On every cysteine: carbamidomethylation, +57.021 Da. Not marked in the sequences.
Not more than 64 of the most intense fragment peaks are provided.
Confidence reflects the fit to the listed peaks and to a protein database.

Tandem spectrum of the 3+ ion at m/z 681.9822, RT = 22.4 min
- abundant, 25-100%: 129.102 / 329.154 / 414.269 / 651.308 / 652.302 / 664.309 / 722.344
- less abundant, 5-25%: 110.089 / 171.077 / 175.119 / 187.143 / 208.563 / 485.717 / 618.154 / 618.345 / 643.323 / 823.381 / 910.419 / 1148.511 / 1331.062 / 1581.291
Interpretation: RGDWKTDSTSSTASSTSNR
Posterior probability: 0.90
Modified residues: none | Chemical formula: C80H130N28O35 | Monoisotopic mass: 2042.9253 Da | Intensity explained: 29% | Protein: Phosphoinositide 3-kinase adapter protein 1 (PIK3AP1, Q6ZUJ8) | Protein positions: 711-729 | Taxon: Homo sapiens | Residues whose order the peaks leave open: R1-D3, W4-K5, T6-S10, S14-N18
Assignments: 175.119 (y1) | 329.154 (b3) | 643.323 (b5) | 651.308 (y6) | 722.344 (y7) | 823.381 (y8) | 910.419 (y9)

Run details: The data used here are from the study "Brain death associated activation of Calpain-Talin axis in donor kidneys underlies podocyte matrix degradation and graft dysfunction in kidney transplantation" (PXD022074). Species of origin: Homo sapiens. Experimental condition: run type: fraction series; material: kidney cortex biopsy, pooled; fraction: gel slice 08. Proteolysis was carried out with trypsin. Mass spectrometer used: Q Exactive HF.